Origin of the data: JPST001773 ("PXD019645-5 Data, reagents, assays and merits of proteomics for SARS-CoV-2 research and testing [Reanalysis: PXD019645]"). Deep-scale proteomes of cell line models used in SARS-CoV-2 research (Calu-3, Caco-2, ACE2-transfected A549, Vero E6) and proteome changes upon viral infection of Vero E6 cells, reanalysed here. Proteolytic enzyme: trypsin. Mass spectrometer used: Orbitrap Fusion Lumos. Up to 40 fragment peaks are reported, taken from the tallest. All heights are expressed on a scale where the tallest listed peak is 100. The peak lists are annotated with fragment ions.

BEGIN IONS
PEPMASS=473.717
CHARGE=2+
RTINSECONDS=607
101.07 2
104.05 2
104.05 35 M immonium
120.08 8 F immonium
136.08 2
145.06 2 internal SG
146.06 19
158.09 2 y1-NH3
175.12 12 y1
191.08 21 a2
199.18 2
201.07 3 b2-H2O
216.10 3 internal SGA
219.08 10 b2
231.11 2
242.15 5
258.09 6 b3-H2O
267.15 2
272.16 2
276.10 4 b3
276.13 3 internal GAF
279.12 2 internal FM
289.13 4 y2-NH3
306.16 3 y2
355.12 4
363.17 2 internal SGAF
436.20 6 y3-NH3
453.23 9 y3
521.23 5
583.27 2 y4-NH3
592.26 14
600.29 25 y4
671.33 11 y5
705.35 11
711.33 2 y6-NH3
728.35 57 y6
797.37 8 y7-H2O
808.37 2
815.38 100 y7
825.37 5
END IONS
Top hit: MSGAFFMR
Posterior probability: 99%
Alternatives: n/a
Elemental formula: C42H63N11O10S2 | Theoretical neutral mass: 945.4201 Da | Share of listed intensity explained: 81% | Backbone bonds with an ion: 7 of 7 | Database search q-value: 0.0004 | Measured neutral mass: 945.419 Da | Order not shown by the fragments: none